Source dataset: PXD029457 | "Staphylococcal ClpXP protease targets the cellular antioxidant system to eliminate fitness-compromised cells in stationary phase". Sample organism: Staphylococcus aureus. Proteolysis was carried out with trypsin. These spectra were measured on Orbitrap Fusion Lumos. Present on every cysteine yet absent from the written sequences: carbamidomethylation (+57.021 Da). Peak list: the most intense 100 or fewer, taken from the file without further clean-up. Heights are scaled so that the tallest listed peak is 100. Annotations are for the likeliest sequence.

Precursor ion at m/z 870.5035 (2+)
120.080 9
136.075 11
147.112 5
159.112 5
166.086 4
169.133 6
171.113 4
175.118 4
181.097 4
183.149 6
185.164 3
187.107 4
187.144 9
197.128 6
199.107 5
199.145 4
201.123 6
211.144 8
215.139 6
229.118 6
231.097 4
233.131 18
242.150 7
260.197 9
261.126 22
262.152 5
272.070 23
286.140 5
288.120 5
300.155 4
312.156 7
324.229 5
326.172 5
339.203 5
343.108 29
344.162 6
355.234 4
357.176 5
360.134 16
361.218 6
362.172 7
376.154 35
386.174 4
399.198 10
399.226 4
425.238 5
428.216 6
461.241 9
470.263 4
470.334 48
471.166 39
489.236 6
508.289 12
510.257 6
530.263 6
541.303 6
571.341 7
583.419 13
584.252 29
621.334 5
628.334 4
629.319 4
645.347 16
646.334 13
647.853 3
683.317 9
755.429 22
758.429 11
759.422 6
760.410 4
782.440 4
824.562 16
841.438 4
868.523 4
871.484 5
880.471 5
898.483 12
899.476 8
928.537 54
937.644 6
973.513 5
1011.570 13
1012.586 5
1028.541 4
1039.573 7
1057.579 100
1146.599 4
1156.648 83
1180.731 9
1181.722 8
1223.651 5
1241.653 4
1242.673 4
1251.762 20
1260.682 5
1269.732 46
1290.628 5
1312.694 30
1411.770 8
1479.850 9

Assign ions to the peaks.
y(4)	470.334
b(3)	376.154
b(2)	261.126
y(11)	1251.762
a(2)	233.131
y(7)	824.562
y(5)	583.419
y(10)	1180.731
y(2)	260.197
a(4)	461.241
b(3)-CH4SO	312.156
b(4)	489.236
y(8)	937.644
b(2)-CH4SO	197.128
y(1)	147.112
b(4)-CH4SO	425.238

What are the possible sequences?
M[+15.9949]LDIANEILQLPLLK
Estimated confidence: 99%

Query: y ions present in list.
y1, y2, y4, y5, y7, y8, y10 and y11.

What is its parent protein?
Thioredoxin (trxA_2, W8U0N0), residues 37 to 51 (other genes whose proteins hold it: 3).